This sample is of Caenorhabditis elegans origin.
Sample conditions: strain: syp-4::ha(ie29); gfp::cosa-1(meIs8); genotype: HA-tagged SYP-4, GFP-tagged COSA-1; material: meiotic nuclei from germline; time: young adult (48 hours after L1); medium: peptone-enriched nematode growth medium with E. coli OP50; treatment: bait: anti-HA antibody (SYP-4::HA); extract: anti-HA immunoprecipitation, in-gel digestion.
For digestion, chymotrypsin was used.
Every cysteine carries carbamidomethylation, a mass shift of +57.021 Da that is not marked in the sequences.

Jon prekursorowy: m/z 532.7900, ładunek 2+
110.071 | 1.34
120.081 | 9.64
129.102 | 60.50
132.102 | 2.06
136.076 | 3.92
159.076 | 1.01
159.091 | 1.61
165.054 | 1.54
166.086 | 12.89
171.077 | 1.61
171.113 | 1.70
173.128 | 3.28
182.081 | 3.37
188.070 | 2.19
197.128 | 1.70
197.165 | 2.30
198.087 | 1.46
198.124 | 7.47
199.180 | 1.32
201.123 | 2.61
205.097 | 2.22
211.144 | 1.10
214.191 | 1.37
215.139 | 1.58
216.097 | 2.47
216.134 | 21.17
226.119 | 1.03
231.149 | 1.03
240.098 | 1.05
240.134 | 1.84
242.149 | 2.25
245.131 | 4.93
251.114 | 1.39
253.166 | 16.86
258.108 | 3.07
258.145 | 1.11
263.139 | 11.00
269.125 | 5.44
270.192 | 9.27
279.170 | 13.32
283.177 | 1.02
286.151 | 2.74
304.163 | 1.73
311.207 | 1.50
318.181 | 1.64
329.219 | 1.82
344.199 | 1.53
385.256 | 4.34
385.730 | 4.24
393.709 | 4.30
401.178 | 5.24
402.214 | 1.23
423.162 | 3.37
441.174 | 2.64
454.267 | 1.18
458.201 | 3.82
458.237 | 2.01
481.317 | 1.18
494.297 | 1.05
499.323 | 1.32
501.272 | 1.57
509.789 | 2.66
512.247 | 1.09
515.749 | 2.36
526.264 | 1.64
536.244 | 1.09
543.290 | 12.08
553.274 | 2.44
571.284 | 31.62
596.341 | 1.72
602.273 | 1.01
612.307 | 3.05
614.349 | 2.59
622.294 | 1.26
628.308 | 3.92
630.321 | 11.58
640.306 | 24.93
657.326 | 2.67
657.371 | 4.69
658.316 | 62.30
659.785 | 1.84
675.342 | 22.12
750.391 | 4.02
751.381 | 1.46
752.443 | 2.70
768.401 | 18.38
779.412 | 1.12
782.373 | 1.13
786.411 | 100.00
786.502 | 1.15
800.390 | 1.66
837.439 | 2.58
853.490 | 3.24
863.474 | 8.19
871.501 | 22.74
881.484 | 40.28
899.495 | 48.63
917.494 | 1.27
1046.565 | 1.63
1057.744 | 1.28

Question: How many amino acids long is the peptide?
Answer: 9 amino acid residues.

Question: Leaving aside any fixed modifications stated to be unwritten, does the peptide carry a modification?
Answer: No, none.

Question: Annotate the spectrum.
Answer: 166.086 [y1] | 279.170 [y2] | 494.297 [y4] | 286.151 [b2] | 401.178 [b3] | 458.201 [b4] | 571.284 [b5] | 658.316 [b6] | 786.411 [b7] | 393.709 [b7^2] | 899.495 [b8] | 269.125 [b2-NH3] | 441.174 [b4-NH3] | 553.274 [b5-H2O] | 640.306 [b6-H2O] | 768.401 [b7-H2O] | 881.484 [b8-H2O] | 543.290 [a5] | 630.321 [a6] | 871.501 [a8] | 171.113 [GL internal] | 173.128 [LS-CO internal] | 198.124 [SK-H2O internal] | 201.123 [LS internal] | 216.134 [SK internal] | 240.134 [GLS-H2O internal] | 258.145 [GLS internal] | 311.207 [LSK-H2O internal] | 329.219 [LSK internal] | 120.081 [Imm-F]

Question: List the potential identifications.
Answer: ERDGLSKIF (prob. 99%)

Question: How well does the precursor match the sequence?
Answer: Since the calculated m/z is 532.7904, the error works out to -0.7 ppm.

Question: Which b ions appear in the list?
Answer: b2, b3, b4, b5, b6, b7 and b8.

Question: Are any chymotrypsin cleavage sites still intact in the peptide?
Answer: 1, C-terminal to L5.